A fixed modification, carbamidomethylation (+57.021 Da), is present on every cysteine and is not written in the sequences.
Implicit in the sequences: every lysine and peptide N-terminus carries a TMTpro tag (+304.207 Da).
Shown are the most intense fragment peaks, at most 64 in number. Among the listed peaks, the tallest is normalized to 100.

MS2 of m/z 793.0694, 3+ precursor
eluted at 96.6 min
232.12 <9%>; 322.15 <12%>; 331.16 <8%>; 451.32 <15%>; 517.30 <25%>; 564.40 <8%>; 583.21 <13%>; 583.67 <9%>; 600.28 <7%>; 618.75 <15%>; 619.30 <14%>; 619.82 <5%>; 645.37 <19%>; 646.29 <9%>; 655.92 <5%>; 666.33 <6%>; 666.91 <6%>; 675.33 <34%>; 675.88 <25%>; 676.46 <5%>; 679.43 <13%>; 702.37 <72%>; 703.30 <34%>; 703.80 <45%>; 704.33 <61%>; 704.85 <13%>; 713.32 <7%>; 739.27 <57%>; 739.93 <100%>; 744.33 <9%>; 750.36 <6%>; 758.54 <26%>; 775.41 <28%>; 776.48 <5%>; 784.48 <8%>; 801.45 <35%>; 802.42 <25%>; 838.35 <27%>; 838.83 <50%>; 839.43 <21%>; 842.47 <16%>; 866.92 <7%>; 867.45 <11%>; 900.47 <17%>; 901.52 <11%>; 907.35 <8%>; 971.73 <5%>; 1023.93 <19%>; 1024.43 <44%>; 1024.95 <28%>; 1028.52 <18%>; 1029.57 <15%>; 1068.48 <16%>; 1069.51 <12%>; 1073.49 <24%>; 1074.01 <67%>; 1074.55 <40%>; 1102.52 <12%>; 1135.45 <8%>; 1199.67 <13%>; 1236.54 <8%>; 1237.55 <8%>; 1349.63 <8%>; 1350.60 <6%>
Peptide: LMCEDDPALGAVVGQWVGR [0.99]
Modifications: only the fixed ones
Calculated mass: 2376.1891 Da
Matched intensity: 53%
Backbone bonds with an ion: 13 of 18
Measured neutral mass: 2376.186 Da
Order taken from the database: L1-D5, P7-A8
Peaks accounted for:
m/z 702.37: y6
m/z 1074.01: b17++
m/z 704.33: b10++
m/z 739.27: b11++
m/z 838.83: b13++
m/z 1024.43: b16++
m/z 801.45: y7
m/z 703.30: y6 isotope
m/z 675.33: b9++
m/z 517.30: y4
m/z 645.37: y5
m/z 1028.52: y10
m/z 900.47: y8
m/z 1068.48: b6
m/z 618.75: b8++
m/z 1029.57: y10 isotope
m/z 1102.52: b18++
m/z 1069.51: b6 isotope
m/z 901.52: y8 isotope
m/z 232.12: y2
m/z 646.29: y5 isotope
m/z 784.48: y7-NH3
m/z 1236.54: b8
m/z 1349.63: b9
m/z 1237.55: b8 isotope
m/z 331.16: y3
m/z 866.92: b14++
m/z 713.32: y14++
m/z 1350.60: b9 isotope
m/z 666.33: b9-H2O++

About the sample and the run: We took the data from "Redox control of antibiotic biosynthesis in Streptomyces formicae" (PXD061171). Sample species: Streptomyces formicae. Proteins were subjected to digestion with trypsin. Mass spectrometer Orbitrap Eclipse, fragmentation CID. Fragment m/z values are accurate only to about 0.5.